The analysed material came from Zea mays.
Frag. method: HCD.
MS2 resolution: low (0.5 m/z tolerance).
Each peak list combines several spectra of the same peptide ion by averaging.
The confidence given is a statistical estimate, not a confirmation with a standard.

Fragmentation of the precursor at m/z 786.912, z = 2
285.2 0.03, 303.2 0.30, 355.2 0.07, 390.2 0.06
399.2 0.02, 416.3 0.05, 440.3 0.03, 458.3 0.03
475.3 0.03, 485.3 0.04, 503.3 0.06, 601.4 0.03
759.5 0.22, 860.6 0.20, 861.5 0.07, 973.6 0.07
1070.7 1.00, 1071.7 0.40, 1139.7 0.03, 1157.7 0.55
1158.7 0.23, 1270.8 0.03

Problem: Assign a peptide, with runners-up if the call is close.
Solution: MGNISPLTGTQGQIR (almost certain, 99%)

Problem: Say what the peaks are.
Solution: y5 at 601.4 | y7 +GT at 759.5 | y8 +T at 860.6 | y9 +L at 973.6 | y10 +P at 1070.7 | y11 +S at 1157.7 | y12 +I at 1270.8 | b3 +MGN at 303.2 | b5 +IS at 503.3 | b3-H2O at 285.2 | b4-NH3 at 399.2 | b5-H2O at 485.3 | a5 at 475.3 | y8+i at 861.5 | y10+i at 1071.7 | y11+i at 1158.7

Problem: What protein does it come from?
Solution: Peroxidase 70 (PER70, A5H452), residues 300 to 314.

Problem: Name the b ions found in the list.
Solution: b3 and b5.